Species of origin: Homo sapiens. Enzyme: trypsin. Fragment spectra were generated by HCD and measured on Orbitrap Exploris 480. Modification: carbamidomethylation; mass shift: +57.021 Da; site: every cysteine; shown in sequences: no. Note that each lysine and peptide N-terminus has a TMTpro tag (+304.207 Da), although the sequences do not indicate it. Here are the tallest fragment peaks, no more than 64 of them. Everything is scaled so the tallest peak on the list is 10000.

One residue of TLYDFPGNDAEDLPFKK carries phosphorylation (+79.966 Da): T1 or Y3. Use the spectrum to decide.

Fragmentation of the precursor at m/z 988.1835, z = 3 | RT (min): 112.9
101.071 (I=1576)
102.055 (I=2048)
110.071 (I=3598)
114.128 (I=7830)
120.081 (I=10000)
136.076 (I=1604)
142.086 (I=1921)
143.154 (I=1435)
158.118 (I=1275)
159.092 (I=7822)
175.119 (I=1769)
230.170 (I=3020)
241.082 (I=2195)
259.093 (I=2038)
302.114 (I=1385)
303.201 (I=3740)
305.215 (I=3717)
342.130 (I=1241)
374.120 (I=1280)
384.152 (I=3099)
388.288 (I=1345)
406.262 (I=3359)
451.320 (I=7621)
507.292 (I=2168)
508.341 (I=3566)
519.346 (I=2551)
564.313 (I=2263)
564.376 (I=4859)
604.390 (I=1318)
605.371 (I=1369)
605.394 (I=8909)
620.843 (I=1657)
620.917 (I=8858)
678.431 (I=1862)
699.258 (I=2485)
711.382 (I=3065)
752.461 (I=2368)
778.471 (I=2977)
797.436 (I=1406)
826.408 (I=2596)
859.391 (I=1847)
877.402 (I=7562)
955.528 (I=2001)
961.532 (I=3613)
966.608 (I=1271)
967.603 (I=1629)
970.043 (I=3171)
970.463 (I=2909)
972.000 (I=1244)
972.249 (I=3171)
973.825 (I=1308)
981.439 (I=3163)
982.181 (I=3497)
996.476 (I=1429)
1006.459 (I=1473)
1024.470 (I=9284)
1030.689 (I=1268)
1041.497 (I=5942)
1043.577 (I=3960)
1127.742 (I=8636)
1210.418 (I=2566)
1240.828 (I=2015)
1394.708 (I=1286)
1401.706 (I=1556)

The ions b1 at 406.262 and b2 at 519.346 fit Y3 and not T1. Site = Y3; peptide = TLY[Phospho]DFPGNDAEDLPFKK.

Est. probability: 99%
Peak labels: 451.320 is y1, 1030.689 is y3, 1127.742 is y4, 564.376 is y4++, 1240.828 is y5, 620.917 is y5++, 678.431 is y6++, 778.471 is y8++, 970.043 is y12++, 1043.577 is y13++, 406.262 is b1, 519.346 is b2, 877.402 is b4, 1024.470 is b5, 961.532 is y12-NH3++, 859.391 is b4-H2O, 1006.459 is b5-H2O, 996.476 is a5, 955.528 is precursor-H3PO4+++, 982.181 is precursor-H2O+++, 384.152 is int(PGND), 102.055 is Imm-E, 120.081 is Imm-F, 136.076 is Imm-Y, 305.215 is intact tag